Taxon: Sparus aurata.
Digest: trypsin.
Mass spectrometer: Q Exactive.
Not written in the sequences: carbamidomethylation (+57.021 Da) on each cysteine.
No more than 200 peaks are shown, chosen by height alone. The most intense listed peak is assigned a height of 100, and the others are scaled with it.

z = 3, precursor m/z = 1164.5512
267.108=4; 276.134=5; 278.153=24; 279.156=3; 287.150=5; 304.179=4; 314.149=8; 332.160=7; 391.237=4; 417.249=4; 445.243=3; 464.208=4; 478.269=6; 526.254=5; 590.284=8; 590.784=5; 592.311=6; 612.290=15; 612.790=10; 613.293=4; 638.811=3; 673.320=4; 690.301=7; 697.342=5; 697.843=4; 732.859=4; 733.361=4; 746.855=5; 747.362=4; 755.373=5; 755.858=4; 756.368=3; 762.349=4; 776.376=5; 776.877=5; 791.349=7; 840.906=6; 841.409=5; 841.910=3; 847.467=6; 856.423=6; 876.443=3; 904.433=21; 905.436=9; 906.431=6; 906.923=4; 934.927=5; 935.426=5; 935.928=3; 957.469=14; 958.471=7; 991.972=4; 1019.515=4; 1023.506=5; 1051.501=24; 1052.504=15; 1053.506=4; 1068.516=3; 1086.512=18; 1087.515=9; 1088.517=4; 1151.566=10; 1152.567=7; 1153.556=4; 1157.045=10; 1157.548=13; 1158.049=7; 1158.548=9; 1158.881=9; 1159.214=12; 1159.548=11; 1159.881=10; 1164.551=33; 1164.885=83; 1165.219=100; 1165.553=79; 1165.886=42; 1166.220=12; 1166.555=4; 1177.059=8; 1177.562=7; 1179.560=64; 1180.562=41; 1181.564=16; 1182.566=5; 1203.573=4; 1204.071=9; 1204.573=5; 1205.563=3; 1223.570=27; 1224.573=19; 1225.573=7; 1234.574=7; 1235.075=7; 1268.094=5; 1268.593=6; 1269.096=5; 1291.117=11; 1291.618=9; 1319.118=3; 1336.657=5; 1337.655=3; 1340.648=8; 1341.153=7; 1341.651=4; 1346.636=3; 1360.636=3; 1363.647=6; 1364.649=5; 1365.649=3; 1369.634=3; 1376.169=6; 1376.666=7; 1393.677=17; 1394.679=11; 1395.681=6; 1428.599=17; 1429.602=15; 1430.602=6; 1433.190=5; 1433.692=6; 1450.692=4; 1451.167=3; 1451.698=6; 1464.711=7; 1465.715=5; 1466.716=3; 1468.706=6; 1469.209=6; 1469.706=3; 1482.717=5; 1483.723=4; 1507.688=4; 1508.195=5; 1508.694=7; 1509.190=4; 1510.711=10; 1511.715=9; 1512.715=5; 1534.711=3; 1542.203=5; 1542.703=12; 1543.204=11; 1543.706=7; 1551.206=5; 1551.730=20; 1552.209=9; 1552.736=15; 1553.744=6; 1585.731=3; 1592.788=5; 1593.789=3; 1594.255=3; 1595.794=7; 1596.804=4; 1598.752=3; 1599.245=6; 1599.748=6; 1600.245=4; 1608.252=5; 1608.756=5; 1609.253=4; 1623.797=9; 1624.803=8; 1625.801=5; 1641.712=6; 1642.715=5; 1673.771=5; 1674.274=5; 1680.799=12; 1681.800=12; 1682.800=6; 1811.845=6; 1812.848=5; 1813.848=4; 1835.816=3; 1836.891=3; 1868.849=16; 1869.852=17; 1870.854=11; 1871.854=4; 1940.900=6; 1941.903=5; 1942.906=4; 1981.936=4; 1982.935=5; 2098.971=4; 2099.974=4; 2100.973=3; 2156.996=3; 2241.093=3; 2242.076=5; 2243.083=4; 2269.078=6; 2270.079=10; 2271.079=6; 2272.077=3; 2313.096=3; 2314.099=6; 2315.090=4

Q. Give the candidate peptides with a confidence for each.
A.
1. FRCPETLFQPSFIGMESAGIHETTYNSIMK (99%)

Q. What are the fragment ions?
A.
- internal HE, 267.108
- internal FQ, 276.134
- y2, 278.153
- y2 M+1, 279.156
- b2-NH3, 287.150
- b2, 304.179
- internal PSF-H2O, 314.149
- internal PSF, 332.160
- y3, 391.237
- internal PSFI, 445.243
- b3, 464.208
- y4, 478.269
- b8++, 526.254
- b9++, 590.284
- b9++ M+1, 590.784
- y5, 592.311
- y10++, 612.290
- y10++ M+1, 612.790
- y10++ M+2, 613.293
- b10++, 638.811
- b11-H2O++, 673.320
- b5, 690.301
- y12++, 697.342
- y12++ M+1, 697.843
- y13++, 732.859
- y13++ M+1, 733.361
- b12-H2O++, 746.855
- b12-H2O++ M+1, 747.362
- y6, 755.373
- b12++, 755.858
- y14++, 776.376
- y14++ M+1, 776.877
- b6, 791.349
- b14++, 840.906
- b14++ M+1, 841.409
- b14++ M+2, 841.910
- y7, 856.423
- a7, 876.443
- b7, 904.433
- b7 M+1, 905.436
- y17++, 934.927
- y17++ M+1, 935.426
- y17++ M+2, 935.928
- y8, 957.469
- y8 M+1, 958.471
- a8, 1023.506
- b8, 1051.501
- b8 M+1, 1052.504
- b8 M+2, 1053.506
- y9, 1086.512
- y9 M+1, 1087.515
- y9 M+2, 1088.517
- a9, 1151.566
- a9 M+1, 1152.567
- y21++, 1157.045
- y21++ M+1, 1157.548
- y21++ M+2, 1158.049
- y21++ M+3, 1158.548
- p+++, 1164.551
- p+++ M+1, 1164.885
- p+++ M+2, 1165.219
- p+++ M+3, 1165.553
- b9, 1179.560
- b9 M+1, 1180.562
- b9 M+2, 1181.564
- b9 M+3, 1182.566
- b21++, 1203.573
- b21++ M+1, 1204.071
- b21++ M+2, 1204.573
- y10, 1223.570
- y10 M+1, 1224.573
- y10 M+2, 1225.573
- b22++, 1268.094
- b22++ M+1, 1268.593
- b22++ M+2, 1269.096
- y11, 1336.657
- y11 M+1, 1337.655
- b24-NH3++, 1360.636
- b11, 1363.647
- b11 M+1, 1364.649
- b11 M+2, 1365.649
- y12, 1393.677
- y12 M+1, 1394.679
- y12 M+2, 1395.681
- y13, 1464.711
- y13 M+1, 1465.715
- y13 M+2, 1466.716
- a12, 1482.717
- a12 M+1, 1483.723
- b26++, 1507.688
- b26++ M+1, 1508.195
- b26++ M+2, 1508.694
- b26++ M+3, 1509.190
- b12, 1510.711
- b12 M+1, 1511.715
- b12 M+2, 1512.715
- y14-NH3, 1534.711
- b27-H2O++, 1542.203
- b27-NH3++, 1542.703
- b27-NH3++ M+1, 1543.204
- b27-NH3++ M+2, 1543.706
- b27++, 1551.206
- y28-H2O++, 1585.731
- a13, 1595.794
- a13 M+1, 1596.804
- b28-H2O++, 1598.752
- b28-H2O++ M+1, 1599.245
- b28-H2O++ M+2, 1599.748
- b28-H2O++ M+3, 1600.245
- b13, 1623.797
- b13 M+1, 1624.803
- b13 M+2, 1625.801
- b15, 1811.845
- b15 M+1, 1812.848
- b15 M+2, 1813.848
- y17, 1868.849
- y17 M+1, 1869.852
- y17 M+2, 1870.854
- y17 M+3, 1871.854
- b16, 1940.900
- b16 M+1, 1941.903
- b16 M+2, 1942.906
- y18, 1981.936
- y18 M+1, 1982.935
- b18, 2098.971
- b18 M+1, 2099.974
- b18 M+2, 2100.973
- a20, 2241.093
- b20, 2269.078
- b20 M+1, 2270.079
- b20 M+2, 2271.079
- b20 M+3, 2272.077
- y21, 2313.096
- y21 M+1, 2314.099
- y21 M+2, 2315.090

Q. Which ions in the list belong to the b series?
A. b2, b3, b5, b6, b7, b8, b9, b10, b11, b12, b13, b14, b15, b16, b18, b20, b21, b22, b26 and b27.

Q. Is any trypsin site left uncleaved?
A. Total missed: 1 (after R2).

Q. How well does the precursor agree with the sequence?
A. Against the calculated m/z of 1164.5526, the error is -1.2 ppm.

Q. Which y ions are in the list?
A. y2, y3, y4, y5, y6, y7, y8, y9, y10, y11, y12, y13, y14, y17, y18 and y21.